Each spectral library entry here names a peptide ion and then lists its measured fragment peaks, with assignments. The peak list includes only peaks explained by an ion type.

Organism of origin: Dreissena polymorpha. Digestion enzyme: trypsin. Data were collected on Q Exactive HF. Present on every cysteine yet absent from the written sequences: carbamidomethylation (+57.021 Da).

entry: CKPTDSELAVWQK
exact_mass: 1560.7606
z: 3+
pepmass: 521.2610
mass_to_charge: [129.102, 130.086, 133.043, 147.113, 159.092, 257.161, 258.142, 271.120, 272.106, 275.172, 289.133, 296.123, 314.134, 400.664, 461.251, 530.208, 560.318, 602.260, 631.357, 744.440, 800.327, 818.335]
I: [100, 17, 13, 27, 32, 15, 24, 8, 8, 16, 8, 4, 13, 4, 37, 10, 26, 8, 40, 14, 8, 28]
ion: ["y1-18", "y1-17", "a1", "y1", "imm. W", "y2-18", "y2-17", "b2-18", "b2-17", "y2", "b2", "int(PTD-18)", "int(PTD)", "b7-18^2+", "y3", "int(PTDSE)", "y4", "b5", "y5", "y6", "b7-18", "b7"]
Confidence: almost certain

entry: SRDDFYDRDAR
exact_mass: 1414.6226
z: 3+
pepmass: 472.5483
mass_to_charge: [112.087, 120.081, 136.076, 158.092, 175.119, 227.112, 229.129, 244.138, 246.156, 259.147, 272.134, 359.163, 361.178, 474.195, 528.232, 529.241, 585.742, 615.282, 621.259, 778.341, 899.348]
I: [19, 41, 57, 15, 66, 13, 4, 3, 100, 22, 3, 5, 8, 52, 4, 5, 18, 14, 17, 5, 4]
ion: ["imm. R-17", "imm. F", "imm. Y", "y1-17", "y1", "b2-17", "y2-17", "b2", "y2", "y4^2+", "int(RD)", "b3", "y3", "b4", "b8^2+", "y8^2+", "b9^2+", "y5-17", "b5", "y6-17", "b7"]
Confidence: almost certain